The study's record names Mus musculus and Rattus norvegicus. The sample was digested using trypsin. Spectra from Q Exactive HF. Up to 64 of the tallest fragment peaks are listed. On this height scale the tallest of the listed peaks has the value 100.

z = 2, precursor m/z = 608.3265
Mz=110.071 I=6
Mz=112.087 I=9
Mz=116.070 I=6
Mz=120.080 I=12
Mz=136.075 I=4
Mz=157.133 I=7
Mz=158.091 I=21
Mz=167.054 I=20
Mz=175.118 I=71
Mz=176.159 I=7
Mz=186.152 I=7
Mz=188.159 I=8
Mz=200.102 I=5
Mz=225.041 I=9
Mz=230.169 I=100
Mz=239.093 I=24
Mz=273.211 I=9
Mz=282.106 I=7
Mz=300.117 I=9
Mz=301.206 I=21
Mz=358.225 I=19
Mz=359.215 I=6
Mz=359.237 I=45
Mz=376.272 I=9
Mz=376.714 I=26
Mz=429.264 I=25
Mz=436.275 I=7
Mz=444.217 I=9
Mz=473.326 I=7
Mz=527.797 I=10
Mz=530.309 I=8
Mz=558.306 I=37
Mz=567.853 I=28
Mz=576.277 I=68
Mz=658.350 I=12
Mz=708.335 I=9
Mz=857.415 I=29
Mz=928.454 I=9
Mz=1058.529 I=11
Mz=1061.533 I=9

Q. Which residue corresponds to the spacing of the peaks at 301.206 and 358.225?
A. The gap comes to 57.019. The residue that fits is glycine (G), residue mass 57.021.

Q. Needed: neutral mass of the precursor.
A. It comes to 1214.638 Da, via (m/z − 1.00728) × 2.

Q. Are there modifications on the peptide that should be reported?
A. Yes. Reportable: a TMT 6/10/11-plex tag on the N-terminus.

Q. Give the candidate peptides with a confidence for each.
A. [TMT6plex]-AGAEPSDAIR, probability 99%

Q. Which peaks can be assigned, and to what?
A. 112.087 imm(R-NH3), 158.091 y1-NH3, 175.118 y1, 230.169 whole tag, 273.211 a1, 282.106 internal-PSD-H2O, 300.117 internal-PSD, 301.206 b1, 358.225 b2, 359.237 y3, 429.264 b3, 530.309 a4, 558.306 b4, 658.350 y6, 857.415 b7, 928.454 b8